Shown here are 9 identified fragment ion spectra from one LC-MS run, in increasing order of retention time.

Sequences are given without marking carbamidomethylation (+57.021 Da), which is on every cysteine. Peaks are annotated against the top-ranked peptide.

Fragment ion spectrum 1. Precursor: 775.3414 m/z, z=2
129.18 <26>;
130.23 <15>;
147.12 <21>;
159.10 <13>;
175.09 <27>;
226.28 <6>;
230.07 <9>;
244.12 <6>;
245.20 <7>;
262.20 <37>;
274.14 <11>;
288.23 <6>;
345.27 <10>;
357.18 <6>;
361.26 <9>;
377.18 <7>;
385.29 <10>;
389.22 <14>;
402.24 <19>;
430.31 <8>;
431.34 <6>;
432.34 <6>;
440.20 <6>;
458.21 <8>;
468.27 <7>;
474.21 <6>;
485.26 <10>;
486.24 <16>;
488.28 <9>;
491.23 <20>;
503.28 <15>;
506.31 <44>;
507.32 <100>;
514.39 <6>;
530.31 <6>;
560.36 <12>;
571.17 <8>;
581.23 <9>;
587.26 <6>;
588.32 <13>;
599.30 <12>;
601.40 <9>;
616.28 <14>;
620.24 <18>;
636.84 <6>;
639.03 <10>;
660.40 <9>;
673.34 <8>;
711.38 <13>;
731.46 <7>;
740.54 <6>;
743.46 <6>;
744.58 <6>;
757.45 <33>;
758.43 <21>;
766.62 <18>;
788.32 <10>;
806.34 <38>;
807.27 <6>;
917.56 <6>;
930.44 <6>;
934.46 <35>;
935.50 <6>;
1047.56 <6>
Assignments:
y1-H2O 129.18
y1 147.12
y2-H2O 244.12
y2-NH3 245.20
y2 262.20
b3 274.14
y3 377.18
b4 389.22
y4-NH3 474.21
b5-H2O 485.26
b5-NH3 486.24
y4 491.23
b5 503.28
b9²⁺ 530.31
y9²⁺ 581.23
b10²⁺ 587.26
a6 588.32
b6-NH3 599.30
b6 616.28
y5 620.24
y10²⁺ 639.03
precursor-H2O²⁺ 766.62
y6-H2O 788.32
y6 806.34
y6 13C 807.27
b8 930.44
y7 934.46
y7 13C 935.50
y8 1047.56
Proposed sequence: TGDDNIKWENDDK
Certainty: secure, 99%
Runners-up: none

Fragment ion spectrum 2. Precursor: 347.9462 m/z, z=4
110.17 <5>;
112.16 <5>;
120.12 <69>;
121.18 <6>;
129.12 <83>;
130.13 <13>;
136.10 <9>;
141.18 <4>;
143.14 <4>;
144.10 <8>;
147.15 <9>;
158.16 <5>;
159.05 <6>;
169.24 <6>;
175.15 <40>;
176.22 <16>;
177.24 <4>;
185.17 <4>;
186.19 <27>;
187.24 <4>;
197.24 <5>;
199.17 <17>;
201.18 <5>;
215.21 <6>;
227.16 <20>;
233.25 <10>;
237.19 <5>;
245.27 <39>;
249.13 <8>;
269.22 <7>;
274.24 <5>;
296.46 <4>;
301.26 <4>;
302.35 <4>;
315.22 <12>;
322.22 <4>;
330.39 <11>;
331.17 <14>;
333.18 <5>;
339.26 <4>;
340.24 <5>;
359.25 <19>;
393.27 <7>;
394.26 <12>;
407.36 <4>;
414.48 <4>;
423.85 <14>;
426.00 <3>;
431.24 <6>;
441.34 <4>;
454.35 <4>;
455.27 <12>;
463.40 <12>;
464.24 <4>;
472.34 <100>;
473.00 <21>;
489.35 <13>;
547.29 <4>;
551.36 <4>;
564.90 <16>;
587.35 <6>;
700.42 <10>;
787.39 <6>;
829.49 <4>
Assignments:
Imm-F 120.12
y1-NH3 158.16
y1 175.15
a2 233.25
y4²⁺ 245.27
y8³⁺ 315.22
y2 331.17
y6²⁺ 359.25
b7²⁺ 393.27
y7²⁺ 423.85
y8-H2O²⁺ 463.40
y8²⁺ 472.34
y4 489.35
y10²⁺ 564.90
y5-NH3 587.35
y6-NH3 700.42
Proposed sequence: LFGKPEIDGTRR
Certainty: secure, 99%
Runners-up: none

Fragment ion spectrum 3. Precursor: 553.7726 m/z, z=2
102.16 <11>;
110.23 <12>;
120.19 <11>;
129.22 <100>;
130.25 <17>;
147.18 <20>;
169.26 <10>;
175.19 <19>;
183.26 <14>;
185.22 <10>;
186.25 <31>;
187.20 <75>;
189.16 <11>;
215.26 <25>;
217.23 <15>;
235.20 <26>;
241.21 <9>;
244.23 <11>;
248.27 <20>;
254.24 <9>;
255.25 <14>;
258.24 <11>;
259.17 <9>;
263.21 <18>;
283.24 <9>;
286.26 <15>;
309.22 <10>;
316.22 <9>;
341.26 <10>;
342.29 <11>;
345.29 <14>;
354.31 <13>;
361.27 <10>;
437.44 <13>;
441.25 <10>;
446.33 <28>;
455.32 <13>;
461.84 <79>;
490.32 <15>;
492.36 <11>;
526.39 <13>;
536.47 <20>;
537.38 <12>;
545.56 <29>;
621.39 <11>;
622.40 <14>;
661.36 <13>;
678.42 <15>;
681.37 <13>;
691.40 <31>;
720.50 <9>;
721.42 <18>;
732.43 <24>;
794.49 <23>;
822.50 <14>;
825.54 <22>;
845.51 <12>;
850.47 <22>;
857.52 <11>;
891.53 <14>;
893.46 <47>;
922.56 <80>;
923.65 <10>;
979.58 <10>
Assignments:
b2 129.22
y1 147.18
y2 248.27
b3 258.24
y3 361.27
y4 492.36
y5 621.39
y6 720.50
Proposed sequence: AGEEVEMITK
Certainty: probable, 90%
Runners-up: none

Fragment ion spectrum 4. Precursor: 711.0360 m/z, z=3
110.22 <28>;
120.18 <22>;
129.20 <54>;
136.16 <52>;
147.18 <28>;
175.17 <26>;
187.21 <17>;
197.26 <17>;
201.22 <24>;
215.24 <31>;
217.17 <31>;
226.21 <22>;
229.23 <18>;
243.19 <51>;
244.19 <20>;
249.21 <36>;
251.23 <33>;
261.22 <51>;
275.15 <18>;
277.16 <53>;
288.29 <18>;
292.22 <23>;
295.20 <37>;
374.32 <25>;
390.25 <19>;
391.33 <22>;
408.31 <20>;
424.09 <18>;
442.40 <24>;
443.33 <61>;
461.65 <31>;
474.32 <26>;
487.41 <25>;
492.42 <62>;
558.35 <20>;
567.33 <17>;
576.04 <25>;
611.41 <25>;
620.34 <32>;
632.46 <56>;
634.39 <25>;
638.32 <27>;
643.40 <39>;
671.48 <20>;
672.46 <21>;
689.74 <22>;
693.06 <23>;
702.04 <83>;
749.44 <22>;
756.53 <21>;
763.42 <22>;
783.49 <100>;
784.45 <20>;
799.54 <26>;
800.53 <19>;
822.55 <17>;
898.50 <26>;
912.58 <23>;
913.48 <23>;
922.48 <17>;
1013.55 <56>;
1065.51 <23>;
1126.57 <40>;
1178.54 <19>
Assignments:
Imm-H 110.22
Imm-F 120.18
y1-H2O 129.20
y1 147.18
y2-H2O 243.19
y2 261.22
b5²⁺ 295.20
y3 374.32
b8²⁺ 461.65
b4-H2O 474.32
y4 487.41
b4 492.42
b10²⁺ 576.04
b11²⁺ 611.41
y5 634.39
b13²⁺ 749.44
y6 763.42
b8 922.48
Proposed sequence: KIIHPM[+15.9949]GEIDAM[+15.9949]EFLINK
Certainty: secure, 99%
Runners-up: none

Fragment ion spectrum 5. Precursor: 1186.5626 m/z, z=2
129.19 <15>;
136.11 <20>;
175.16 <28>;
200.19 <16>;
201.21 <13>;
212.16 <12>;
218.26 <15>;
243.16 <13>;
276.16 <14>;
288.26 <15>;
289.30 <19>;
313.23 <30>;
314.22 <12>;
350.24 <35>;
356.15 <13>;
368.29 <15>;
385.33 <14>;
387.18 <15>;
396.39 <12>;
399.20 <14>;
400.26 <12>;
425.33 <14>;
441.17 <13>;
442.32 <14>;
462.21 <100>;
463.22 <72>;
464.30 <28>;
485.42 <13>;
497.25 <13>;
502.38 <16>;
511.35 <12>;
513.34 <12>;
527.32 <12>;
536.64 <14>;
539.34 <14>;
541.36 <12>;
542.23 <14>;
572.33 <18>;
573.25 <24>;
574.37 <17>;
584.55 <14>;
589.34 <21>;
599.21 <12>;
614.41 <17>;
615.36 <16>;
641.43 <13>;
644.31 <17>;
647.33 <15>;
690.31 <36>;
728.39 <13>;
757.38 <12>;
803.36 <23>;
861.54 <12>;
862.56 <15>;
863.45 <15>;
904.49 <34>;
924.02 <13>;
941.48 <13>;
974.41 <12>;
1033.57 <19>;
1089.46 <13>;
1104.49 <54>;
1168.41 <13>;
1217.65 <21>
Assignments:
y1 175.16
y2 289.30
b3 350.24
b4 497.25
y4 502.38
y5-NH3 572.33
y5 589.34
y6 690.31
y7 803.36
y16²⁺ 861.54
y8 904.49
y9 1033.57
y10 1104.49
y11 1217.65
Proposed sequence: YEGFGPNGSM[+15.9949]VIAETLTSNVNR
Certainty: secure, 99%
Runners-up: none

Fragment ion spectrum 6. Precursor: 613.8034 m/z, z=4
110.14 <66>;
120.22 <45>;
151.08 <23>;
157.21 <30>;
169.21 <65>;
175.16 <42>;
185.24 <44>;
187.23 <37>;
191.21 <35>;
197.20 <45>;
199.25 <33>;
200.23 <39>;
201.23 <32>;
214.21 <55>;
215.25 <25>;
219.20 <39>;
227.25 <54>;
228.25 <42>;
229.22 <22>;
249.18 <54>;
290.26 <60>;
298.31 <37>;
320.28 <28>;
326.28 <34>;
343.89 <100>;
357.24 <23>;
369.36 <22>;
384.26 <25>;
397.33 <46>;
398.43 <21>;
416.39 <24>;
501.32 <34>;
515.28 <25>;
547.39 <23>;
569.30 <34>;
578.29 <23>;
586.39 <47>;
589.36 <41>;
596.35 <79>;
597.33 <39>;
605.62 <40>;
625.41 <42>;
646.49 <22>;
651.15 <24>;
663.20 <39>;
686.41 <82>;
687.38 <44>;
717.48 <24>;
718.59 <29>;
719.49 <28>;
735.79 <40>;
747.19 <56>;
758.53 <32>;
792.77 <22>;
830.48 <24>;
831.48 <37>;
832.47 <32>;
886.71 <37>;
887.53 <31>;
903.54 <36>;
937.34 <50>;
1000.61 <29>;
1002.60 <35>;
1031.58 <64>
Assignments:
Imm-H 110.14
Imm-F 120.22
y1-H2O 157.21
y1 175.16
b2 249.18
y2 290.26
b3 320.28
y10²⁺ 569.30
y5 589.36
y6 686.41
y6 13C 687.38
y13²⁺ 792.77
y15²⁺ 886.71
y16²⁺ 937.34
Proposed sequence: TM[+15.9949]AFLTSTFHYLLSHPAIDDR
Certainty: secure, 99%
Runners-up: none

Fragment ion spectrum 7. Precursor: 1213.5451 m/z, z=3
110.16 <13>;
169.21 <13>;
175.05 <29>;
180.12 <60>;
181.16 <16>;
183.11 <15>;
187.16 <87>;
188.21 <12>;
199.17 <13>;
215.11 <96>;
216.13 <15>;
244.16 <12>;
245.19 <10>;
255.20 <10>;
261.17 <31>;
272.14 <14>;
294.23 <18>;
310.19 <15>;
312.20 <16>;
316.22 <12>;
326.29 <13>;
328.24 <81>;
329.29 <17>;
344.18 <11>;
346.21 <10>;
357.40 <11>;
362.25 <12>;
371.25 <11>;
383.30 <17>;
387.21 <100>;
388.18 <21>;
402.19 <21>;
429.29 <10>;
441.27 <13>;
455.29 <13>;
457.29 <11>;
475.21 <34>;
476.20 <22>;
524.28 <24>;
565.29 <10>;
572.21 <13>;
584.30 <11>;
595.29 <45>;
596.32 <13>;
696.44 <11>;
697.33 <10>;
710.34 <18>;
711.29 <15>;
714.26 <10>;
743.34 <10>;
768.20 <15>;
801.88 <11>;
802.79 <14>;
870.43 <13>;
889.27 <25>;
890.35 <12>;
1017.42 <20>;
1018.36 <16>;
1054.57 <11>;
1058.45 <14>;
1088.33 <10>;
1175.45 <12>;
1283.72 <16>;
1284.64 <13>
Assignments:
Imm-H 110.16
y1 175.05
a2 187.16
b2 215.11
y2-H2O 272.14
b3-H2O 310.19
b3 328.24
y3 387.21
y3 13C 388.18
b4-H2O 457.29
b4 475.21
y4 524.28
b5 572.21
y5 595.29
y5 13C 596.32
y6 710.34
y7 870.43
y8 1017.42
y8 13C 1018.36
y9 1088.33
y10 1175.45
Proposed sequence: TILM[+15.9949]PTLAAECSLDLGCPIDEFSAFCDAHPDR
Certainty: probable, 90%
Runners-up: none

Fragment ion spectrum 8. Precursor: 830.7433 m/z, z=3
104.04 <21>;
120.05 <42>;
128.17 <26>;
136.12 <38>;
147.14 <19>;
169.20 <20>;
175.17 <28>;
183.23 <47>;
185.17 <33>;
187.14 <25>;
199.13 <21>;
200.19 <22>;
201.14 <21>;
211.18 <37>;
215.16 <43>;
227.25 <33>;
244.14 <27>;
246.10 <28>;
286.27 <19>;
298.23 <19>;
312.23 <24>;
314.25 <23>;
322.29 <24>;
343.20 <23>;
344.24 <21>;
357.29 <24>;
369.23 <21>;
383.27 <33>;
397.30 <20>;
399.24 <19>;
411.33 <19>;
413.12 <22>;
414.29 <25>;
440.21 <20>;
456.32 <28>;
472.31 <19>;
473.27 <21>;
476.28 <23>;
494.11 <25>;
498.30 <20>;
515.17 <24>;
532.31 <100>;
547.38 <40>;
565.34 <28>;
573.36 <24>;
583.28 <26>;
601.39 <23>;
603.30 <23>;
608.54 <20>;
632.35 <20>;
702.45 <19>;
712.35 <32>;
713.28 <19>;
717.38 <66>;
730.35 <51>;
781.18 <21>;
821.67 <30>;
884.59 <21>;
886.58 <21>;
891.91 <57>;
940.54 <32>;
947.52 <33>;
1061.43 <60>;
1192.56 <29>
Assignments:
Imm-M 104.04
Imm-F 120.05
y1 175.17
a2 199.13
b2 227.25
a3 312.23
y2 322.29
a4 383.27
b4 411.33
y4 532.31
b6-H2O 565.34
b6 583.28
a7 702.45
b7-H2O 712.35
b7-H2O 13C 713.28
y6 717.38
b7 730.35
b9 940.54
y8 947.52
y9 1061.43
y10 1192.56
Proposed sequence: EPLATAFPLMNLMNDDGQPLFR
Certainty: secure, 99%
Runners-up: none

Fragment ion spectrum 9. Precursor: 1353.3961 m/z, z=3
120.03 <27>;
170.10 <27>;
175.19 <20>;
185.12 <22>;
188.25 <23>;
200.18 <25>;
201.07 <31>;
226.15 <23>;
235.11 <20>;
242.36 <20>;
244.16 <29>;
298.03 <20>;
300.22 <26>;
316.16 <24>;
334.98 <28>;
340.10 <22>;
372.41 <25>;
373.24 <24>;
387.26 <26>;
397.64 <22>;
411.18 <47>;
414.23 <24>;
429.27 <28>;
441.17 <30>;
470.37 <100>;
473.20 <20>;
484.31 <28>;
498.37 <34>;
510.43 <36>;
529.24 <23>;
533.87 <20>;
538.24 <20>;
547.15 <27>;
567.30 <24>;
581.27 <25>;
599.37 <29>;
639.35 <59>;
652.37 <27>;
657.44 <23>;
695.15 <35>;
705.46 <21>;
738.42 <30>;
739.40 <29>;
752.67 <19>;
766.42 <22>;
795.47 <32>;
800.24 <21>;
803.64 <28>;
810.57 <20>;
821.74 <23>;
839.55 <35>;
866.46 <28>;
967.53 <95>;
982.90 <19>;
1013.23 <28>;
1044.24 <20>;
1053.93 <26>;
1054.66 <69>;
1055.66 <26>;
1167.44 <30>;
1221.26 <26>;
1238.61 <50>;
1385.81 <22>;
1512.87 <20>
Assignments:
Imm-F 120.03
a2 201.07
y5²⁺ 300.22
y3 373.24
y4 470.37
y9²⁺ 484.31
y5 599.37
b6 639.35
b7 738.42
b8 795.47
y16²⁺ 821.74
b9 866.46
y9 967.53
y10 1054.66
y10 13C 1055.66
y12 1238.61
y13 1385.81
Proposed sequence: EVPEAIVGAGTVLNPQQLAEVTEAGAQFAISPGLTEPLLK
Certainty: probable, 85%
Runners-up: EVPDAIIGAGTVLNPQQLAEVTEAGAQFAISPGLTEPLLK [outside chance, 5%]
The fragments do not clearly separate these candidates.

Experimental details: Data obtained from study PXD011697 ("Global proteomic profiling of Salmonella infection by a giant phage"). Experimental condition: organism: Salmonella enterica serovar Typhimurium; material: cells; medium: M9CA medium with glucose. The enzyme used for digestion was trypsin. The mass spectrometer used for acquisition was Orbitrap Fusion Lumos. Expect fragment mass errors of up to 0.5 m/z.